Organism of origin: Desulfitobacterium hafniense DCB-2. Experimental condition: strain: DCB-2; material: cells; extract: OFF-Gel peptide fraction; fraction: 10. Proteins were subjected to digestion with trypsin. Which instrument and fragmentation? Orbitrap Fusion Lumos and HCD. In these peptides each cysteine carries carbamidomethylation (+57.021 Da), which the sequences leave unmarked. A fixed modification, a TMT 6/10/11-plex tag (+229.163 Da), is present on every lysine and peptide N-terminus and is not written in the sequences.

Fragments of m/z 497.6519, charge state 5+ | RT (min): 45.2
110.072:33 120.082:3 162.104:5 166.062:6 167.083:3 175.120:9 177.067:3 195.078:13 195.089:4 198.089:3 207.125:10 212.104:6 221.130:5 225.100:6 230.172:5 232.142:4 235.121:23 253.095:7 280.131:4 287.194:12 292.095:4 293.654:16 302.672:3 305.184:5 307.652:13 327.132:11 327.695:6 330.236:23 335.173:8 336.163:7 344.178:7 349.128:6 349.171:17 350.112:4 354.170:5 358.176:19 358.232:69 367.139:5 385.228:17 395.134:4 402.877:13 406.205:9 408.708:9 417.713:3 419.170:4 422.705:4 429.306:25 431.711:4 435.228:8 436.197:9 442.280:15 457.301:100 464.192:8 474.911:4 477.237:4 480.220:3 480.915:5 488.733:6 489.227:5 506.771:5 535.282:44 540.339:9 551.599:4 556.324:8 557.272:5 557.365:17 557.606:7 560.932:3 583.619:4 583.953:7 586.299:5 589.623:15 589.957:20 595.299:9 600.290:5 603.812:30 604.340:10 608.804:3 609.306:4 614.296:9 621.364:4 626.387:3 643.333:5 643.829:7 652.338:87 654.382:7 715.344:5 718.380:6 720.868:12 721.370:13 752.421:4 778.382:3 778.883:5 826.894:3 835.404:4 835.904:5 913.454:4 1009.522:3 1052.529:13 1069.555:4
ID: GAVM(+15.99)NPNDHPHGGGEGRNPIGR, high, 99%
PTMs: oxidation on M4
Formula: C99[13C]4H163N36[15N]O33S
Calculated mass: 2483.2039 Da
Precursor error: +7.7 ppm
Matched intensity: 71%
Bonds covered: 17 of 21
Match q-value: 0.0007
From protein: Large ribosomal subunit protein uL2 (rplB, B8G1W9)
Organism: Desulfitobacterium hafniense
Observed mass: 2483.223 Da
Interpreted peaks: {"175.12": "y1", "232.14": "y2", "442.28": "y4", "556.32": "y5", "385.23": "y7²⁺", "506.77": "y10²⁺", "1069.56": "y11", "535.28": "y11²⁺", "603.81": "y12²⁺", "402.88": "y12³⁺", "652.34": "y13²⁺", "435.23": "y13³⁺", "720.87": "y14²⁺", "480.92": "y14³⁺", "778.38": "y15²⁺", "835.40": "y16²⁺", "557.27": "y16³⁺", "589.62": "y17³⁺", "287.19": "b1", "358.23": "b2", "457.30": "b3", "604.34": "b4", "718.38": "b5", "752.42": "y7-NH3", "1052.53": "y11-NH3", "595.30": "y12-NH3²⁺", "643.33": "y13-H2O²⁺", "643.83": "y13-NH3²⁺", "826.89": "y16-NH3²⁺", "540.34": "b4-CH4SO", "654.38": "b5-CH4SO", "330.24": "a2", "429.31": "a3", "195.09": "int. HG", "207.13": "int. HP-CO", "212.10": "int. NP", "225.10": "int. DH-CO", "235.12": "int. HP", "253.10": "int. DH", "327.13": "int. PND", "367.14": "int. NDH", "464.19": "int. PNDH", "110.07": "imm. H", "230.17": "whole tag", "557.61": "y16³⁺ 13C", "589.96": "y17³⁺ 13C", "721.37": "y14²⁺ 13C", "778.88": "y15²⁺ 13C", "835.90": "y16²⁺ 13C"}